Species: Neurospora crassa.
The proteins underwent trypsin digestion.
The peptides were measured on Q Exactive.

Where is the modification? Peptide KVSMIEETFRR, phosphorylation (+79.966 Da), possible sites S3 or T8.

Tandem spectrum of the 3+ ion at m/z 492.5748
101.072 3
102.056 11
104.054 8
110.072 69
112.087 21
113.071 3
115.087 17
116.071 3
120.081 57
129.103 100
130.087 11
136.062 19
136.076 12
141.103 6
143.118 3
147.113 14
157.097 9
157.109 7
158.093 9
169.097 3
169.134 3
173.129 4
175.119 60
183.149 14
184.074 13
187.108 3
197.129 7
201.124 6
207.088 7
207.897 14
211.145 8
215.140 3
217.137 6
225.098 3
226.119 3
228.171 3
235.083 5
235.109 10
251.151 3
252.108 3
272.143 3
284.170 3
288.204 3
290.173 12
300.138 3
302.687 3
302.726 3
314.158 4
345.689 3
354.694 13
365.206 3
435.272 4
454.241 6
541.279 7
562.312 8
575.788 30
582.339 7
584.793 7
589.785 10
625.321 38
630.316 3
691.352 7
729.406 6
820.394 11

The observation of y4^2+ at 290.173, y5^2+ at 354.694 and y8^2+ at 541.279 is consistent with S3 and inconsistent with T8. The site of modification is S3; the peptide is KVS[Phospho]MIEETFRR.

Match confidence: 0.99
Peaks accounted for:
175.12 → y1
290.17 → y4^2+
354.69 → y5^2+
541.28 → y8^2+
228.17 → b2
157.11 → y1-H2O
158.09 → y1-NH3
562.31 → y4-NH3
691.35 → y5-NH3
345.69 → y5-H2O^2+
820.39 → y6-NH3
575.79 → y9-H3PO4^2+
625.32 → y10-H3PO4^2+
211.15 → b2-NH3
102.06 → immonium E
104.05 → immonium M
112.09 → immonium R-NH3
120.08 → immonium F